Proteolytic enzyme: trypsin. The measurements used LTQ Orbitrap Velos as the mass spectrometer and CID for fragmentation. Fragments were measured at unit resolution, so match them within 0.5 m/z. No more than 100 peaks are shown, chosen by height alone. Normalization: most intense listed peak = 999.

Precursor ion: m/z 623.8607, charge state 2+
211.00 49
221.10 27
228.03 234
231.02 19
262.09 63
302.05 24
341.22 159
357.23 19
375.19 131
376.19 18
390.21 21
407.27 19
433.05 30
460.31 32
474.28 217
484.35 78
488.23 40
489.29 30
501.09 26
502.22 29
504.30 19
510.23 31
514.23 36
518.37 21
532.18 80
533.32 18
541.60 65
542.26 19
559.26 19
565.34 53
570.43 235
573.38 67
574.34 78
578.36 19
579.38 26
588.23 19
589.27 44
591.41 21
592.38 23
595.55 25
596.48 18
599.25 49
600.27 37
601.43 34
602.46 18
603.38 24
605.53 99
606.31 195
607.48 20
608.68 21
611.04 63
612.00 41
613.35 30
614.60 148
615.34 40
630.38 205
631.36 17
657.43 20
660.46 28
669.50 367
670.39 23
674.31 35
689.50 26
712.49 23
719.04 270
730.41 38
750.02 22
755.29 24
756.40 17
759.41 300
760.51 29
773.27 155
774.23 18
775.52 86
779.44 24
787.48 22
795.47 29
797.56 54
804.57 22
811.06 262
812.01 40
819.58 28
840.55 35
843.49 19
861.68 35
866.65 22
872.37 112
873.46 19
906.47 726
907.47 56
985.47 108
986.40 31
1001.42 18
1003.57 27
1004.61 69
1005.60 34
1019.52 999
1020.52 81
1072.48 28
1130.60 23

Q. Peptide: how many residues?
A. It has 11 residues.

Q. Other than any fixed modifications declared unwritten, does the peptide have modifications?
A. None.

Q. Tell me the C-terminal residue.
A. That is arginine (R).

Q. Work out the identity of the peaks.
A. 262.09 y2 +SR, 375.19 y3 +I, 474.28 y4 +V, 573.38 y5 +V, 630.38 y6 +G, 759.41 y7 +E, 906.47 y8 +F, 1019.52 y9 +I, 574.34 y10^2 +Q, 228.03 b2 +VQ, 341.22 b3 +I, 488.23 b4 +F, 674.31 b6 +EG, 773.27 b7 +V, 872.37 b8 +V, 985.47 b9 +I, 1072.48 b10 +S, 613.35 y6-NH3, 1130.60 y10-NH3, 211.00 b2-NH3, 599.25 b5-H2O, 755.29 b7-H2O, 460.31 a4, 589.27 a5, 614.60 precursor-H2O^2, 376.19 y3 13C, 631.36 y6 13C, 760.51 y7 13C, 774.23 b7 13C, 873.46 b8 13C, 907.47 y8 13C, 986.40 b9 13C, 1020.52 y9 13C

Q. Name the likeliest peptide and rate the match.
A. VQIFEGVVISR (prob. 0.99)

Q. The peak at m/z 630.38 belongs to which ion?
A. m/z 630.38 is y6: the last 6 residues (GVVISR), charge 1+.

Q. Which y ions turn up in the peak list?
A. y2, y3, y4, y5, y6, y7, y8, y9 and y10.

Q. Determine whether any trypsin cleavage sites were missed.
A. No missed cleavages.